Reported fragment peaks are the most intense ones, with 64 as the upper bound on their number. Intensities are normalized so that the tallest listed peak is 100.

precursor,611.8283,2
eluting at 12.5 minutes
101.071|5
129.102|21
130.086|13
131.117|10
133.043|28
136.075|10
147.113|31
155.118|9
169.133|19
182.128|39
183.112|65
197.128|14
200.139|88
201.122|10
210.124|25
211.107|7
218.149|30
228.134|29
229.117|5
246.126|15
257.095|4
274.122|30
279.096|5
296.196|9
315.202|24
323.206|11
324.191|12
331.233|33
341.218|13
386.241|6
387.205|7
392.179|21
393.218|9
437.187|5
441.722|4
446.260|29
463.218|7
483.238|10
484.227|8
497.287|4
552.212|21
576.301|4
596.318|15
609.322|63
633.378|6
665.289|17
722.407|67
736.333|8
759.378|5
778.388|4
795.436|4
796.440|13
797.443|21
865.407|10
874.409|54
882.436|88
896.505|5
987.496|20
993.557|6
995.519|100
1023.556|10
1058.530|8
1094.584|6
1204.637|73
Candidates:
1. QVLC[+57.0215]LYDLAK (firm)
Calculated mass: 1221.6427 Da
Error: -0.6 ppm
Bond coverage: 9 of 9
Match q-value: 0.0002
Observed mass: 1221.642 Da
Peak annotations:
147.113: y1 +K
218.149: y2 +A
331.233: y3 +L
446.260: y4 +D
609.322: y5 +Y
722.407: y6 +L
882.436: y7 +C[+57.0215]
441.722: y7^2
995.519: y8 +L
1094.584: y9 +V
228.134: b2 +QV
341.218: b3 +L
129.102: y1-H2O
130.086: y1-NH3
201.122: y2-NH3
865.407: y7-NH3
210.124: b2-H2O
211.107: b2-NH3
323.206: b3-H2O
324.191: b3-NH3
483.238: b4-H2O
596.318: b5-H2O
759.378: b6-H2O
874.409: b7-H2O
987.496: b8-H2O
1058.530: b9-H2O
101.071: a1
200.139: a2
229.117: int. DL
246.126: int. LC[+57.0215]-CO
274.122: int. LC[+57.0215]
279.096: int. YD
387.205: int. LC[+57.0215]L
392.179: int. LYD
437.187: int. C[+57.0215]LY
463.218: int. YDLA
552.212: int. C[+57.0215]LYD
133.043: C(cam) immonium
136.075: Y immonium

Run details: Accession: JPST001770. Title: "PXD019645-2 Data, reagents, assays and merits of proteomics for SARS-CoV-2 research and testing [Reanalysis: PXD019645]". Protease: trypsin. Which instrument? Orbitrap Fusion Lumos.